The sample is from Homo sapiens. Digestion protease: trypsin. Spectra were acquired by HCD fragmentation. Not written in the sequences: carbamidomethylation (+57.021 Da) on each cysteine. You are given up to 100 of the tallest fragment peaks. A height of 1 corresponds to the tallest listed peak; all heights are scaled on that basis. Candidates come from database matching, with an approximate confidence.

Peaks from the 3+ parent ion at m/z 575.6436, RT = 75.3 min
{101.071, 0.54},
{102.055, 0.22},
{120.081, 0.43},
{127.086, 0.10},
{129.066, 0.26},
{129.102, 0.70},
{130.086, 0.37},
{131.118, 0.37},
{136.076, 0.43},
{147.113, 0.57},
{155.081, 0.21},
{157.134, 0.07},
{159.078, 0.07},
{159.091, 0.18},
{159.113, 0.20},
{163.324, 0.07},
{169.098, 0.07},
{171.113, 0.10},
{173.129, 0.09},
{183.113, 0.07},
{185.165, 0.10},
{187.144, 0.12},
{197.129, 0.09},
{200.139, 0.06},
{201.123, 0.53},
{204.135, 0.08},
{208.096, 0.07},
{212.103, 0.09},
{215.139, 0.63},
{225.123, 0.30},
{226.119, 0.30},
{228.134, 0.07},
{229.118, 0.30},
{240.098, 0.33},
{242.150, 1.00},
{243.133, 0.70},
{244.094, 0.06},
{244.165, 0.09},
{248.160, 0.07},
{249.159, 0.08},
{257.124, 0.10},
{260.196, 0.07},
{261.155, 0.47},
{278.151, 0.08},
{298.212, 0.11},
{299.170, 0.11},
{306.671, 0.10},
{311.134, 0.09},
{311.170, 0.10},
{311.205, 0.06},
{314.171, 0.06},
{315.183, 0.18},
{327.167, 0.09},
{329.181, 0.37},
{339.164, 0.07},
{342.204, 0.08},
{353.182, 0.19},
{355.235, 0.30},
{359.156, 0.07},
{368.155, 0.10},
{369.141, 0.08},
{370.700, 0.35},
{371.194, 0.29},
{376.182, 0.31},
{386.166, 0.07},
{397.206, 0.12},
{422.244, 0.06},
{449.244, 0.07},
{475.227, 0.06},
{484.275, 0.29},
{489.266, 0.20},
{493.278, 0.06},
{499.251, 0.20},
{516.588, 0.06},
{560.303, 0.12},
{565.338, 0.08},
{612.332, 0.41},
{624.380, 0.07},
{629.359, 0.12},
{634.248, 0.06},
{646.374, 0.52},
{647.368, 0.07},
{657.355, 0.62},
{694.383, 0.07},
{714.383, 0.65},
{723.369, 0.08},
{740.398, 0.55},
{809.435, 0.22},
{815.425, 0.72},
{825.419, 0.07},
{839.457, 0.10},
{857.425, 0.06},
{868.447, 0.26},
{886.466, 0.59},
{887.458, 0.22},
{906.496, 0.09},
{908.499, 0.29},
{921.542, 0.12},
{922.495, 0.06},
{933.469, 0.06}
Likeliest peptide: LQLEQQVATGPALDNK (confidence 99%)
Theoretical neutral mass: 1723.9105 Da
Precursor error: -0.9 ppm
Share of listed intensity explained: 53%
Marked peaks: {"147.11": "y1", "261.16": "y2", "376.18": "y3", "489.27": "y4", "560.30": "y5", "657.36": "y6", "329.18": "y6++", "714.38": "y7", "815.43": "y8", "886.47": "y9", "493.28": "y10++", "242.15": "b2", "355.24": "b3", "484.28": "b4", "612.33": "b5", "740.40": "b6", "839.46": "b7", "129.10": "y1-H2O", "130.09": "y1-NH3", "359.16": "y3-NH3", "868.45": "y9-H2O", "225.12": "b2-NH3", "723.37": "b6-NH3", "226.12": "int(GPA)", "299.17": "int(QVA)", "327.17": "int(ATGP)", "353.18": "int(QLE-H2O)", "368.16": "int(EQQ-H2O)", "371.19": "int(QLE)", "386.17": "int(EQQ)", "397.21": "int(PALD)", "499.25": "int(QLEQ)", "101.07": "immonium Q", "102.06": "immonium E"}